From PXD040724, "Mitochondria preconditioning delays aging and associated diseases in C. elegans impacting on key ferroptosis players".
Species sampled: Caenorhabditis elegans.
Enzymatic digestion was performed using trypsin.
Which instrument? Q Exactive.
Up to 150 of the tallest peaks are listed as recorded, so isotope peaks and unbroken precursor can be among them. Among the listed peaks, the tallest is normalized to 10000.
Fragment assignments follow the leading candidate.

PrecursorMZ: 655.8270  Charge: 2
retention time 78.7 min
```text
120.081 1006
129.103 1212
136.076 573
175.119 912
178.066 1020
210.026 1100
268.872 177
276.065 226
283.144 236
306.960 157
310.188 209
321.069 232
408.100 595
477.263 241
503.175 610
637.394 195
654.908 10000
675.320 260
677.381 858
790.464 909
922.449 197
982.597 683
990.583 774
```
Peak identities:
477.263 → y5
677.381 → y7 +SI
790.464 → y8 +I
990.583 → y10 +SI
321.069 → b2 +C[Carbamidomethyl]C[Carbamidomethyl]
408.100 → b3 +S
129.103 → y1-H2O
503.175 → b4-H2O
Plausible peptides:
1. C[Carbamidomethyl]C[Carbamidomethyl]SIISIASTAK | 0.90
Modifications: carbamidomethylation on C1 and carbamidomethylation on C2; Formula: C53H95N15O19S2; Monoisotopic mass: 1309.6370 Da; Precursor mass error: +1.9 ppm; Share of listed intensity explained: 24%; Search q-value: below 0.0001; From protein: Kinetochore-associated protein rod-1 (rod-1, Q20849); Species: Caenorhabditis elegans; Order not fixed by the main ion series: S6-I7, A8-K12